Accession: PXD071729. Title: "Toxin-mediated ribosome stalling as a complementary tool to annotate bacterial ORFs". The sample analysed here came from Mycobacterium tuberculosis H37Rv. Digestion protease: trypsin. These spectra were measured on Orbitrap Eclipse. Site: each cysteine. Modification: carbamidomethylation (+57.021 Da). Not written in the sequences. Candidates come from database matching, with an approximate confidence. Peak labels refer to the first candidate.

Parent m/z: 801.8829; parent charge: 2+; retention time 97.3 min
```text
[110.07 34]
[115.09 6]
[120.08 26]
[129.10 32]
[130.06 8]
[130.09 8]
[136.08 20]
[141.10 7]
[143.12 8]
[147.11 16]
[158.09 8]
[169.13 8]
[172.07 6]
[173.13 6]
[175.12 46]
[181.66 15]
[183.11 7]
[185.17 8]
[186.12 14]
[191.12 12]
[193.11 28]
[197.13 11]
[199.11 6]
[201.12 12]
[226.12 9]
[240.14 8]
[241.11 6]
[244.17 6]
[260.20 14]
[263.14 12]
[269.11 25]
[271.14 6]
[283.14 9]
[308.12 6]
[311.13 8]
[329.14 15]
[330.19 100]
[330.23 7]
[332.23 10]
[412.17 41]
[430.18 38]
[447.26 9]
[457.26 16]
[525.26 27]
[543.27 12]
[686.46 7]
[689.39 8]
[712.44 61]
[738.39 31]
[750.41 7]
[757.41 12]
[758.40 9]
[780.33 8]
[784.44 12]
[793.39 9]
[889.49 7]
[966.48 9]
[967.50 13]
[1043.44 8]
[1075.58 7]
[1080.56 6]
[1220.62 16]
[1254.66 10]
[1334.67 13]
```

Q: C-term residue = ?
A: It is lysine (K).

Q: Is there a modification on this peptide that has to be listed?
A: None.

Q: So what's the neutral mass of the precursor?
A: 1601.751 Da [(m/z − 1.00728) × 2].

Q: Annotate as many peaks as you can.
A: 147.11 [y(1)], 332.23 [y(3)], 447.26 [y(4)], 689.39 [y(6)], 889.49 [y(8)], 1075.58 [y(9)], 1334.67 [y(12)], 269.11 [b(2)], 1043.44 [b(9)], 129.10 [y(1)-18], 130.09 [y(1)-17], 784.44 [y(7)-18], 308.12 [b(3)-18], 241.11 [a(2)], 110.07 [imm(H)]

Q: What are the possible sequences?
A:
1. HMGSDWSIEIDGKK | 99%

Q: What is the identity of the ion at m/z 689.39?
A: It is y(6) at m/z 689.39: the last 6 residues (EIDGKK), charge 1+.

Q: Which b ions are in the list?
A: b2 and b9.